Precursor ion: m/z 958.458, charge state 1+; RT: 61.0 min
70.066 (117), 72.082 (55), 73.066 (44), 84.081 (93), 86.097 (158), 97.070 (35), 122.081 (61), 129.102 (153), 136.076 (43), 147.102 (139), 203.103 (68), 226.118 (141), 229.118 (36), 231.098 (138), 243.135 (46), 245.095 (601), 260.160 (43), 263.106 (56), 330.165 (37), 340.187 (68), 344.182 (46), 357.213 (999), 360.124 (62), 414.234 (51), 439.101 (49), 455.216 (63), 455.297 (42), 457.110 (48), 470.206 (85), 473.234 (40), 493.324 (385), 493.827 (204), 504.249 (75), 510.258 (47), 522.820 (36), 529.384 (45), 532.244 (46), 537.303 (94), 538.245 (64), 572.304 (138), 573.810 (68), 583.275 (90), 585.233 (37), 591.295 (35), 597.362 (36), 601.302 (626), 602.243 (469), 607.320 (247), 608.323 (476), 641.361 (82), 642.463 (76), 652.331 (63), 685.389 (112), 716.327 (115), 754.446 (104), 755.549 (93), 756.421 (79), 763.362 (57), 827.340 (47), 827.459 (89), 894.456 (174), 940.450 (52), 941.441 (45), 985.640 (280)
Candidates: {"LEDPM(ox)PQL": "near certain, 99%"}
Elemental formula: C41H67N9O15S
Calculated mass: 957.4477 Da
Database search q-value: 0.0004
Protein match: tRNA selenocysteine 1-associated protein 1 (TRNAU1AP, Q9NX07)
Location: 241-248
Organism: Homo sapiens
Neutral mass: 957.451 Da
Residues the ladder does not order: L1-E2, Q7-L8
Fragment annotation:
70.066 → P immonium
86.097 → L/I immonium
243.135 → b2
260.160 → y2
330.165 → a3
357.213 → y3
360.124 → internal DPM(ox)
455.216 → b4
470.206 → internal PM(ox)PQ
504.249 → y4
537.303 → y5-CH4SO
601.302 → y5
602.243 → b5
652.331 → y6-CH4SO
716.327 → y6
763.362 → b7-CH4SO
894.456 → precursor-CH4SO
940.450 → precursor-H2O
941.441 → precursor-NH3

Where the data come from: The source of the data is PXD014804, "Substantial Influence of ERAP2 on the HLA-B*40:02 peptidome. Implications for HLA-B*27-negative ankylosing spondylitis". In terms of species, the sample is from Homo sapiens. The peptides were measured without protease digestion. Instrument: Q Exactive (fragmentation by HCD).